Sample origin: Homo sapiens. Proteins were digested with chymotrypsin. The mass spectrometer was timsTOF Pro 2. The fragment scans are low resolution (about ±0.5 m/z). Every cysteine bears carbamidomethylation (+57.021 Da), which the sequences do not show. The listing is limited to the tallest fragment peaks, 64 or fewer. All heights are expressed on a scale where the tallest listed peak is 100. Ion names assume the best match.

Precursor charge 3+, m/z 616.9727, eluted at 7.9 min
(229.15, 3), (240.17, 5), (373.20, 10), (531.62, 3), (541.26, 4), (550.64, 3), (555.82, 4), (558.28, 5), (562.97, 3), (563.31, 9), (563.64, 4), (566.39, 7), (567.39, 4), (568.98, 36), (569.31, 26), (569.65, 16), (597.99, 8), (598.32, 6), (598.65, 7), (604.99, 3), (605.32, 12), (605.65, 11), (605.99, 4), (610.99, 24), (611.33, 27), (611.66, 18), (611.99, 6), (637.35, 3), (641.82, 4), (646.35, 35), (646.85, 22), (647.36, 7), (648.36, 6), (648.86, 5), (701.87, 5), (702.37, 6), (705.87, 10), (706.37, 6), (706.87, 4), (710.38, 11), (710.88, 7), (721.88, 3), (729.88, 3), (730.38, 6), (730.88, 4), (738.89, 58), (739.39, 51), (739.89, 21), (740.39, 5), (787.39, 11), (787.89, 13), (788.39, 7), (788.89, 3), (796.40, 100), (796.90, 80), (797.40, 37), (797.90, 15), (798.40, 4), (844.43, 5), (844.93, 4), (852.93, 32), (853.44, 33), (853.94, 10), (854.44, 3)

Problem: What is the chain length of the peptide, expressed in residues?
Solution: The peptide is 17 residues long.

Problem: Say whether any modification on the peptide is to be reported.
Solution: No, none.

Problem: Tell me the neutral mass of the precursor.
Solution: Taking the proton mass 1.00728 off the m/z and then multiplying by 3 gives 1847.896 Da.

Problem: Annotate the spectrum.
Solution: 240.17 [b(3)-H2O+]; 373.20 [b(4)+]; 541.26 [b(6)-NH3+]; 558.28 [b(6)+]; 566.39 [y(4)+]; 567.39 [y(4)+ isotope]; 568.98 [y(15)+++]; 611.33 [precursor-H2O+++]; 646.35 [y(11)++]; 702.37 [b(8)+]; 706.37 [b(14)++]; 710.38 [y(12)++]; 738.89 [y(13)++]; 787.39 [y(14)-H2O++]; 796.40 [y(14)++]; 852.93 [y(15)++]

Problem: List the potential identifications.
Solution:
  GSLDGQGSEHTVDKKKY | secure, 99%

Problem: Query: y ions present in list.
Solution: y4, y11, y12, y13, y14 and y15.

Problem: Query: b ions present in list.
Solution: b4, b6, b8 and b14.

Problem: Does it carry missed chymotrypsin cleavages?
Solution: 1 missed: after L3.